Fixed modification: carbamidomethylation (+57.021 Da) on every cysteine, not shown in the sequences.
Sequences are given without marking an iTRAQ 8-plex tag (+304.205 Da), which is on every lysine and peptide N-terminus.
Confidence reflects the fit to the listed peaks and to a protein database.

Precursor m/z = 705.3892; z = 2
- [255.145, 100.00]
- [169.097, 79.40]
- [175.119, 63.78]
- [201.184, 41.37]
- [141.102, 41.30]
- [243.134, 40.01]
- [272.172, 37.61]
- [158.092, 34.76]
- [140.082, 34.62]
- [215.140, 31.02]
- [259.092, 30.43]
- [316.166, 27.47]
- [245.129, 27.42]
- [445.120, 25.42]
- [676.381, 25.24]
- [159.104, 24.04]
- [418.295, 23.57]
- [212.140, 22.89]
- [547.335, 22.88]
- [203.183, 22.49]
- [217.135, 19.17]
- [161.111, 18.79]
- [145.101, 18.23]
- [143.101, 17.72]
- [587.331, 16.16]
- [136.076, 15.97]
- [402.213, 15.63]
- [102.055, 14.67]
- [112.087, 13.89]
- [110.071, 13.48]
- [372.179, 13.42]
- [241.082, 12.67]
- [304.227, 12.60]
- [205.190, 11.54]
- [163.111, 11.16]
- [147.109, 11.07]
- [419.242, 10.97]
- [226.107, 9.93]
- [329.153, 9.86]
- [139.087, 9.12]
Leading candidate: LEEFPAFPR, near certain
Modifications: only the fixed ones | Theoretical neutral mass: 1408.7658 Da | Mass error: -1.4 ppm | Explained intensity: 39% | Bond coverage: 7 of 8 | Protein match: Sorting nexin-15 (Snx15, Q4V896) | Protein positions: 74-82 | Stretches of unproven order: P5-A6
Labelled peaks:
y2-NH3 255.145
y1 175.119
y2 272.172
y1-NH3 158.092
internal-FPA 316.166
b3 676.381
b1 418.295
b2 547.335
y5 587.331
y3-NH3 402.213
Imm-E 102.055
Imm-R-NH3 112.087
y3 419.242

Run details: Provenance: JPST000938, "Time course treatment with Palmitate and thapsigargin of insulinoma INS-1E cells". The sample under study is from Rattus rattus. Digest: trypsin. The mass spectrometer used was LTQ Orbitrap Velos, with HCD as the fragmentation method.